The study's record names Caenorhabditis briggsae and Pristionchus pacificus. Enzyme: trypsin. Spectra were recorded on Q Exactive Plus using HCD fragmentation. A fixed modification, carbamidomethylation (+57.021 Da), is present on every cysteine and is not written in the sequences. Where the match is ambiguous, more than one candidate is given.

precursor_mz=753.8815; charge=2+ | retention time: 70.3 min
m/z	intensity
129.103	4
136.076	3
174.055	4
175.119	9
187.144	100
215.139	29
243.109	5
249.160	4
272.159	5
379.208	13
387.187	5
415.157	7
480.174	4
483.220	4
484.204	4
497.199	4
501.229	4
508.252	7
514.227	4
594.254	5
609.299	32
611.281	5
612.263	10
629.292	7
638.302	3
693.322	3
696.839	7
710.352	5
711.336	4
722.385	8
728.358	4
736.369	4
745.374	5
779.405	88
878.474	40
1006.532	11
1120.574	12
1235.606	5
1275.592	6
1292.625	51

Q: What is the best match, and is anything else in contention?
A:
#1 TIGDNQVGITEGFR	confident, 99%

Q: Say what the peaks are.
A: 187.144 (a2), 779.405 (y7), 1292.625 (y12), 878.474 (y8), 609.299 (y5), 215.139 (b2), 379.208 (y3), 1120.574 (y10), 1006.532 (y9), 612.263 (b6-NH3), 175.119 (y1), 722.385 (y6), 415.157 (GDNQ internal), 629.292 (b6), 508.252 (y4), 1275.592 (y12-NH3), 243.109 (NQ internal), 611.281 (b6-H2O), 745.374 (parent-NH3 2+), 272.159 (b3), 1235.606 (y11), 387.187 (b4), 710.352 (b7-H2O), 501.229 (b5), 483.220 (b5-H2O), 711.336 (b7-NH3), 484.204 (b5-NH3), 728.358 (b7), 638.302 (y12-NH3 2+)

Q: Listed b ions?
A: b2, b3, b4, b5, b6 and b7.